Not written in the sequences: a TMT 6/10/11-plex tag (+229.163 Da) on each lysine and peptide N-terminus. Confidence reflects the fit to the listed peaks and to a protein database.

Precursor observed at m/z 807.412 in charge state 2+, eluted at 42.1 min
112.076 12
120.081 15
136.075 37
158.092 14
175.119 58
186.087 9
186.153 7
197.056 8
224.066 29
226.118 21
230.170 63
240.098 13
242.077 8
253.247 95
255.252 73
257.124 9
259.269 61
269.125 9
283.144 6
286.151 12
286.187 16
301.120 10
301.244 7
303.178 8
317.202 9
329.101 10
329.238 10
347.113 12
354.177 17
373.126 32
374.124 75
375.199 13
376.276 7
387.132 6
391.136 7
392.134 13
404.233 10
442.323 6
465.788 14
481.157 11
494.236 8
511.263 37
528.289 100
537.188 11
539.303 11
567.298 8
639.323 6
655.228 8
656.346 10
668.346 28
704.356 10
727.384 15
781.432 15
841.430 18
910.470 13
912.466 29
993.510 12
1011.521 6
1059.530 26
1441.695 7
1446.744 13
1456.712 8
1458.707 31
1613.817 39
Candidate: SSYTIETVEAER (prob. 0.99)
Molecular formula: C66[13C]4H113N16[15N]O26 | Theoretical neutral mass: 1612.8147 Da | Intensity explained: 27% | Bonds covered: 9 of 11 | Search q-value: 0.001 | Source protein: COP9 signalosome complex subunit 6 (KIW84_056464, A0A9D4WZK5) | Position in protein: 176-187 | Species: Pisum sativum | Precursor neutral mass: 1612.809 Da
Fragment assignments:
ion	m/z
whole tag	230.170
y1	175.119
prec	1613.817
imm. Y	136.075
b4	668.346
b5	781.432
y1-17	158.092
y3	375.199
b6	910.470
b7-18	993.510
y2-18	286.151
a3	539.303
b2	404.233
y6	704.356
b1	317.202
b3	567.298
b7	1011.521

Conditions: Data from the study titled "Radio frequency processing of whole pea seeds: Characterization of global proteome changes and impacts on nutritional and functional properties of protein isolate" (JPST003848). The sample was taken from Lathyrus oleraceus subsp. oleraceus. Conditions of this sample: material: seed protein isolate. Protease: trypsin. The instrument was Q Exactive.